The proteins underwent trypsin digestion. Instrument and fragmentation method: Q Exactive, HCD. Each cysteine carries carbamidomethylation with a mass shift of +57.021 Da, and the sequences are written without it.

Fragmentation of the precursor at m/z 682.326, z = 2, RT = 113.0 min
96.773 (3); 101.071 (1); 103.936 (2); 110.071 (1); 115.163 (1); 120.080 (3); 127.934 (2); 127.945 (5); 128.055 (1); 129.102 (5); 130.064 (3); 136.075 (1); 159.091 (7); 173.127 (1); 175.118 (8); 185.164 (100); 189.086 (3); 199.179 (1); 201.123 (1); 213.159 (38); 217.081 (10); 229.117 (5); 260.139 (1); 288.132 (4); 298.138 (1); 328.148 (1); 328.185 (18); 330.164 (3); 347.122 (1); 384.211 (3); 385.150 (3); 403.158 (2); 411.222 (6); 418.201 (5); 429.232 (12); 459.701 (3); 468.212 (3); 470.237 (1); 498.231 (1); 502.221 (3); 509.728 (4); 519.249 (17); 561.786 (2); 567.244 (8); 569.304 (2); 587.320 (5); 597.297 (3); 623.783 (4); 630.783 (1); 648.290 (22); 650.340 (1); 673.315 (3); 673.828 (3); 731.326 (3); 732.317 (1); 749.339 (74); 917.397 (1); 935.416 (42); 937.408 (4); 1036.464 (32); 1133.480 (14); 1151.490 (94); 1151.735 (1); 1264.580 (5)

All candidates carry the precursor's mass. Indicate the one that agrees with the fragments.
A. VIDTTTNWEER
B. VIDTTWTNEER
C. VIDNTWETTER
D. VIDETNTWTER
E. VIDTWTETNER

The answer is E. Matched b and y fragment ions: 9 for A, 10 for B, 6 for C, 6 for D and 13 for E.

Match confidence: 0.99
Annotation: 159.091 Imm-W; 175.118 y1; 185.164 a2; 189.086 internal DT-28; 201.123 internal ID-28; 213.159 b2; 217.081 internal DT; 229.117 internal ID; 260.139 internal TW-28; 288.132 internal TW; 328.185 b3; 330.164 internal IDT; 385.150 internal DTW-18; 403.158 internal DTW; 411.222 b4-18; 418.201 y3; 429.232 b4; 459.701 y7-17^2; 468.212 y7^2; 502.221 y4-17; 509.728 y8-18^2; 519.249 y4; 567.244 y9-18^2; 597.297 b5-18; 623.783 y10-18^2; 648.290 y5; 673.315 precursor-18^2; 731.326 y6-18; 732.317 y6-17; 749.339 y6; 935.416 y7; 1036.464 y8; 1133.480 y9-18; 1151.490 y9; 1264.580 y10